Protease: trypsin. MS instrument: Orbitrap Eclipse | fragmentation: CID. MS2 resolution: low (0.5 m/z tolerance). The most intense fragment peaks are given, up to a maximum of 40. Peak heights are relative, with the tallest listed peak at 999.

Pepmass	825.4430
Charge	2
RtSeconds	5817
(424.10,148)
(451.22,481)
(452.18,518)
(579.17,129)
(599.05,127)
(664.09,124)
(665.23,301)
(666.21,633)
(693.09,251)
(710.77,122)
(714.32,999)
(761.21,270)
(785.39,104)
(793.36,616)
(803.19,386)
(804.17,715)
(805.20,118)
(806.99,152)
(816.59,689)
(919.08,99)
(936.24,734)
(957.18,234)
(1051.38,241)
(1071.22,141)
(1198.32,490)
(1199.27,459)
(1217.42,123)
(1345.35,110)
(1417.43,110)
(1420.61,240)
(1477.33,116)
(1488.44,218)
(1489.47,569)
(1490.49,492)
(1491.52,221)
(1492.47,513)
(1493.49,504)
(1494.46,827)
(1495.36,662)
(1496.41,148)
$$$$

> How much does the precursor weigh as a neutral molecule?
Mass (neutral) 1648.871 Da, computed as (m/z − 1.00728) × 2.

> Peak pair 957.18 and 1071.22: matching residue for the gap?
They sit 114.04 apart, and that matches asparagine (N) (residue mass 114.04).

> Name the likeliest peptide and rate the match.
1. [+304.2071]-FFDDQNQK[+304.2071] | 99%

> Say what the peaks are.
| m/z | ion |
|---|---|
| 451.22 | y1 |
| 579.17 | y2 |
| 693.09 | y3 |
| 936.24 | y5 |
| 1051.38 | y6 |
| 1198.32 | y7 |
| 452.18 | b1 |
| 599.05 | b2 |
| 714.32 | b3 |
| 957.18 | b5 |
| 1071.22 | b6 |
| 424.10 | a1 |
| 816.59 | prec-H2O^2 |